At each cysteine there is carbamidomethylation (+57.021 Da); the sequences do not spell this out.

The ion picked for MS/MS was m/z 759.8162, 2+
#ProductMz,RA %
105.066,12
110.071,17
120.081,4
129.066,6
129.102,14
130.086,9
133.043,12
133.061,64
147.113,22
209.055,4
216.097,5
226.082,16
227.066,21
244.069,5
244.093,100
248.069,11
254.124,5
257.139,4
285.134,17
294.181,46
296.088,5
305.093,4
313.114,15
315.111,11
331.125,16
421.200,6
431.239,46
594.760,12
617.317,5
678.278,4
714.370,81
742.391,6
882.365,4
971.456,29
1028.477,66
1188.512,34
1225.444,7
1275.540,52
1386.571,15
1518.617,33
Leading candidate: DQSCGPCPWHFK 99%
Modified residues: only the fixed ones | Chemical formula: C66H91N19O19S2 | Calculated monoisotopic mass: 1517.6180 Da | Precursor error: -0.1 ppm | Share of listed intensity explained: 87% | Taxon: Nematostella vectensis | Cleavage: one end was not made by the enzyme | Residues whose order the peaks leave open: D1-Q2, P6-C7
Interpreted peaks:
- imm H, 110.071
- imm F, 120.081
- y1-H2O, 129.102
- y1-NH3, 130.086
- imm C(cam), 133.043
- y1, 147.113
- a2, 216.097
- b2-H2O, 226.082
- b2-NH3, 227.066
- b2, 244.093
- int SC, 248.069
- int HF-CO, 257.139
- int HF, 285.134
- y2, 294.181
- int SCG, 305.093
- b3-H2O, 313.114
- int CGP, 315.111
- b3, 331.125
- int PWH, 421.200
- y3, 431.239
- y9^2, 594.760
- y4, 617.317
- int PCPWH, 678.278
- y5, 714.370
- y7, 971.456
- y8, 1028.477
- y9, 1188.512
- b10, 1225.444
- y10, 1275.540
- y11-NH3, 1386.571
- precursor, 1518.617

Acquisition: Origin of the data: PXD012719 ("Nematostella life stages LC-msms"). The sample material stems from Nematostella vectensis. Peptides were produced with trypsin as the protease. The instrument used was Q Exactive. Processing: isotope clusters collapsed and converted to charge 1; other peaks left as measured.